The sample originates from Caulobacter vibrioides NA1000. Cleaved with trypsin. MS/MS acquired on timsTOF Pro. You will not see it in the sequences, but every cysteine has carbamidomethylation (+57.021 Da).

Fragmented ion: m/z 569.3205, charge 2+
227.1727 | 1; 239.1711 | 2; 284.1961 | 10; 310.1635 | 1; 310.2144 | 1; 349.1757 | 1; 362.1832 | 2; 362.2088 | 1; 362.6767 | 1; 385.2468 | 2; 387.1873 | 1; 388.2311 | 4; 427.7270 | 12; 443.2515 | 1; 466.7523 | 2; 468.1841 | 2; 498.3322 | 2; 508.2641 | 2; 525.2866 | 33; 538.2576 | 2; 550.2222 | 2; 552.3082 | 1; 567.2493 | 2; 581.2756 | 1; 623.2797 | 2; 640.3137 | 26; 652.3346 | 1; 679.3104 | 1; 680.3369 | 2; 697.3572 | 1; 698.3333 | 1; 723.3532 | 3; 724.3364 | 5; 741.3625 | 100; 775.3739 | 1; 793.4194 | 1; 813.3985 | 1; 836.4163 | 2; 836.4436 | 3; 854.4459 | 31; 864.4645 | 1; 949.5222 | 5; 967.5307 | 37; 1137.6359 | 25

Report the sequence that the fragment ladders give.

Converting the precursor at m/z 569.3205 (2+) to neutral mass gives 1136.626 Da.

y ladder as read from the C-terminus, with water plus a proton (19.018) as the base:
y ion 388.2311: +369.2133 = a gap of unknown composition
y ion 525.2866: +137.0555 = H
y ion 640.3137: +115.0271 = D
y ion 741.3625: +101.0488 = T
y ion 854.4459: +113.0834 = L/I
y ion 967.5307: +113.0848 = L/I
MH+ exceeds the last y ion by 170.10, corresponding to a gap that may be A + V, or G + L/I (this step gives no order)

With a proton (1.007) as the starting point, the b ladder from the N-terminus reads:
b ion 284.1961: +283.1888 = a gap of unknown composition
b ion 498.3322: +214.1361 = a gap that may be L/I + T (this step gives no order)
b ion 864.4645: +366.1323 = a gap of unknown composition
Gap between the last b ion and the whole peptide (MH+, less water): 255.16 = a gap that may be R + V (this step gives no order)

From b 864.4645, y 388.2311 and the neutral mass: 114.05 = N

These steps get as far as <170.10>LLTDHN<255.16>, leaving the gaps open. L = Leu or Ile.

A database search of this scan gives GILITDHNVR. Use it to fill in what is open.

The gap of 170.10 is GI, calculated 170.106.
The gap of 255.16 is VR, calculated 255.170.
The whole peptide comes to 1136.630 Da, against 1136.626 measured.

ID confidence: 99%
Fragment ions:
388.2311: y3
525.2866: y4
640.3137: y5
741.3625: y6
854.4459: y7
427.7270: y7²⁺
967.5307: y8
284.1961: b3
498.3322: b5
864.4645: b8
508.2641: y4-NH3
723.3532: y6-H2O
724.3364: y6-NH3
362.1832: y6-H2O²⁺
362.6767: y6-NH3²⁺
836.4436: y7-H2O
949.5222: y8-H2O
1137.6359: precursor
227.1727: int. IL
443.2515: int. LITD
468.1841: int. TDHN